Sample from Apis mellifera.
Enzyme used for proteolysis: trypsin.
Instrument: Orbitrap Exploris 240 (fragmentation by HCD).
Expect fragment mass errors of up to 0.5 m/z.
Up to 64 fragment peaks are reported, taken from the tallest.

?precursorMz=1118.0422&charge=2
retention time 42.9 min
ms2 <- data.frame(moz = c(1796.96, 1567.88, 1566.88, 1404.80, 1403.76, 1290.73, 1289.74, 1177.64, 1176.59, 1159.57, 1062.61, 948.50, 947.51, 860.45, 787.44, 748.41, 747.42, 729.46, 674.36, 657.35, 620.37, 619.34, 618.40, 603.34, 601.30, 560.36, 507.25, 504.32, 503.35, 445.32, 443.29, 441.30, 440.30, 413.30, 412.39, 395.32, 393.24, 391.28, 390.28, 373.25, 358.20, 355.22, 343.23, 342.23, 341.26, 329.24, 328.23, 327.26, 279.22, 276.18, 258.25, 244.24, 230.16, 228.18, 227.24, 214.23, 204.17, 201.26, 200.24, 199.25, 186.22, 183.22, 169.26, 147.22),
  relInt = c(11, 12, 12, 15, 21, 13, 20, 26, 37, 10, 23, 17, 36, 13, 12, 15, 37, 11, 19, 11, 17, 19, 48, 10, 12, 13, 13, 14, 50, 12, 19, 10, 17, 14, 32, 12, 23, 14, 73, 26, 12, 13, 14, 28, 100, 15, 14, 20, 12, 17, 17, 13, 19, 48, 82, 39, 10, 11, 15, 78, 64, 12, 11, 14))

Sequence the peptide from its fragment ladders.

With a charge of 2+, the precursor at m/z 1118.0422 amounts to 2234.070 Da as a neutral molecule.

Reading from the C-terminal end, the y series starts at water plus a proton (19.018):
y1 147.22: +128.20 = K/Q
y2 276.18: +128.96 = E
y3 390.28: +114.10 = N
y4 503.35: +113.07 = L/I
y5 618.40: +115.05 = D
y6 747.42: +129.02 = E
y7 860.45: +113.03 = L/I
y8 947.51: +87.06 = S
y9 1062.61: +115.10 = D
y10 1176.59: +113.98 = N
y11 1289.74: +113.15 = L/I
y12 1403.76: +114.02 = N
y13 1566.88: +163.12 = Y
Remaining mass between the last y ion and MH+: 668.20 = an unresolved gap

The b series is read from the N-terminus and starts from a proton (1.007):
b2 227.24: +226.23 = tentatively E + P, or L/I + L/I, order unknown
b3 341.26: +114.02 = N
b4 440.30: +99.04 = V

The complement of y 1566.88 lies 228.90 from b 440.30: tentatively D + N, or K/Q + T, order unknown

That gives <gap 226.23>NV<gap 228.90>YNLNDSLEDLNE(K/Q); these steps do not settle the rest. Leu and Ile weigh the same, so both are written L.

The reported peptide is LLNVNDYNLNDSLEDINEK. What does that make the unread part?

The gap of 226.23 is LL, calculated 226.168.
The gap of 228.90 is ND, calculated 229.070.
Calculated mass 2234.070 Da; observed 2234.070 Da.

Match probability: 99%
Annotated peaks:
y1: 147.22
y2: 276.18
y3: 390.28
y4: 503.35
y5: 618.40
y6: 747.42
y7: 860.45
y8: 947.51
y9: 1062.61
y10: 1176.59
y11: 1289.74
y12: 1403.76
y13: 1566.88
b2: 227.24
b3: 341.26
b4: 440.30
y2-H2O: 258.25
y3-NH3: 373.25
y5-NH3: 601.30
y6-H2O: 729.46
y10-NH3: 1159.57
a2: 199.25
a4: 412.39
y3 iso1: 391.28
y4 iso1: 504.32
y5 iso1: 619.34
y6 iso1: 748.41
y8 iso1: 948.50
y10 iso1: 1177.64
y11 iso1: 1290.73
y12 iso1: 1404.80
y13 iso1: 1567.88